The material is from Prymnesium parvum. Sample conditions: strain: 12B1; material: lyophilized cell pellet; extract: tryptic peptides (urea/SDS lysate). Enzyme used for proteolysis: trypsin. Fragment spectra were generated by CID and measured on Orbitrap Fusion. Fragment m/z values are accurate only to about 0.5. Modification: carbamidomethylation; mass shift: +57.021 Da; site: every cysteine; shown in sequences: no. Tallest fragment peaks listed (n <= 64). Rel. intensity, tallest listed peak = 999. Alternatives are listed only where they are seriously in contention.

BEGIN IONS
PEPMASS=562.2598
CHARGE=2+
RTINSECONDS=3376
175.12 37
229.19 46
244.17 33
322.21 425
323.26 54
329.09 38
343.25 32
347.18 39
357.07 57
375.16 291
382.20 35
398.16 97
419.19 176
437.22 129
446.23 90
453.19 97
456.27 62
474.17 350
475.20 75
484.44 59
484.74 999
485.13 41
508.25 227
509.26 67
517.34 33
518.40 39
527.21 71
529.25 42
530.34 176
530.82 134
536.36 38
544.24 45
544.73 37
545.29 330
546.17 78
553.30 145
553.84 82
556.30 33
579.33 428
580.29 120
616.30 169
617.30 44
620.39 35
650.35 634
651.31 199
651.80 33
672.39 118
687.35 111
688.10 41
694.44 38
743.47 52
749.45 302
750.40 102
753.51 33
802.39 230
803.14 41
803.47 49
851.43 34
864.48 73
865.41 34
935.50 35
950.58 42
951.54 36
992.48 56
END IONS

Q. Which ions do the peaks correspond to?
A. y1 +R at 175.12, y2 +F at 322.21, y3 +D at 437.22, y4 +A at 508.25, y5 +A at 579.33, y6 +A at 650.35, y7 +V at 749.45, y9 +GE at 935.50, y10 +G at 992.48, b4 at 375.16, b5 +V at 474.17, b6 +A at 545.29, b7 +A at 616.30, b8 +A at 687.35, b9 +D at 802.39, y3-18 at 419.19, b4-18 at 357.07, b5-18 at 456.27, b6-18 at 527.21, a4 at 347.18, a5 at 446.23, p-18^2 at 553.30, b5 13C at 475.20, y4 13C at 509.26, b6 13C at 546.17, y5 13C at 580.29, b7 13C at 617.30, y6 13C at 651.31, y7 13C at 750.40

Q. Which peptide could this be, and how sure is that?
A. MGGEVAAADFR
Confidence: 0.99
Other candidates: none in contention

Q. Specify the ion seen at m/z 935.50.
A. At m/z 935.50 the ion is y9, which denotes the last 9 residues (GEVAAADFR), charge 1+.